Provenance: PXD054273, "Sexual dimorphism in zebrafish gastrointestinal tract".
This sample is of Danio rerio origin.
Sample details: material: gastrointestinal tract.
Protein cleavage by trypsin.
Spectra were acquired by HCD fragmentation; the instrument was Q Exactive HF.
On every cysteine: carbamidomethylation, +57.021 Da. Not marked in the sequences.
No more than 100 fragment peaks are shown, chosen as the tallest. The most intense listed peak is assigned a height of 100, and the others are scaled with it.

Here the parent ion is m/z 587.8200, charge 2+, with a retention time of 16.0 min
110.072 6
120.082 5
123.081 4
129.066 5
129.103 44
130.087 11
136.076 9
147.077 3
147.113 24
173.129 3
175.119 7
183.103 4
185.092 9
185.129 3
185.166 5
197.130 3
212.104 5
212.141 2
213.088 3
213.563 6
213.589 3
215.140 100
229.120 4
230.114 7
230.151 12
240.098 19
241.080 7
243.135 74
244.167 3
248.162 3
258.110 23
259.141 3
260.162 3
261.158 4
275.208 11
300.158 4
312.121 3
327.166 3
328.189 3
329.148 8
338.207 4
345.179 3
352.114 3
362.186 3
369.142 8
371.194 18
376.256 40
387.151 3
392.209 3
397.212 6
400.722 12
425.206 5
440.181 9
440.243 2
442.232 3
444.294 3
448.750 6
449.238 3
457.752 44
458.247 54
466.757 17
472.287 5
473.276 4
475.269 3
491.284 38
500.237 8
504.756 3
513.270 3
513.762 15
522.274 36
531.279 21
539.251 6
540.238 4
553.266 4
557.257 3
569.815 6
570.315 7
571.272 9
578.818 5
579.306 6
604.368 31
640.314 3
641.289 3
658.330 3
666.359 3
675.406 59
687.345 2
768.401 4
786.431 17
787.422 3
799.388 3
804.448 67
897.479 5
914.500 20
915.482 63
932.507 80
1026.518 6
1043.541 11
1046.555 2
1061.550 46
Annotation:
* 147.11 = y(1)+ +K
* 275.21 = y(2)+ +K
* 376.26 = y(3)+ +T
* 491.28 = y(4)+ +D
* 604.37 = y(5)+ +I
* 675.41 = y(6)+ +A
* 338.21 = y(6)++
* 804.45 = y(7)+ +E
* 932.51 = y(8)+ +Q
* 466.76 = y(8)++
* 1061.55 = y(9)+ +E
* 531.28 = y(9)++
* 243.14 = b(2)+ +IE
* 371.19 = b(3)+ +Q
* 500.24 = b(4)+ +E
* 571.27 = b(5)+ +A
* 799.39 = b(7)+ +ID
* 129.10 = y(1)-H2O+
* 130.09 = y(1)-NH3+
* 473.28 = y(4)-H2O+
* 786.43 = y(7)-H2O+
* 787.42 = y(7)-NH3+
* 914.50 = y(8)-H2O+
* 915.48 = y(8)-NH3+
* 457.75 = y(8)-H2O++
* 458.25 = y(8)-NH3++
* 1043.54 = y(9)-H2O+
* 522.27 = y(9)-H2O++
* 553.27 = b(5)-H2O+
* 215.14 = a(2)+
* 578.82 = p-H2O++
* 579.31 = p-NH3++
* 185.13 = internal AI
* 212.14 = internal TK-H2O
* 229.12 = internal ID
* 230.11 = internal EQ-CO
* 230.15 = internal TK
* 240.10 = internal EQ-H2O
* 258.11 = internal EQ
* 300.16 = internal AID
* 327.17 = internal DTK-H2O
* 329.15 = internal QEA
* 345.18 = internal DTK
* 369.14 = internal EQE-H2O
* 387.15 = internal EQE
* 442.23 = internal QEAI
Best match: IEQEAIDTKK, probability 99%
Molecular formula: C50H87N13O19 | Calculated mass: 1173.6241 Da | Cleavages seen: 9 of 9 | From protein: chitinase (chia.1, Q7ZVF1) | Residues: 167-176 | Measured neutral mass: 1173.625 Da | Stretches of unproven order: none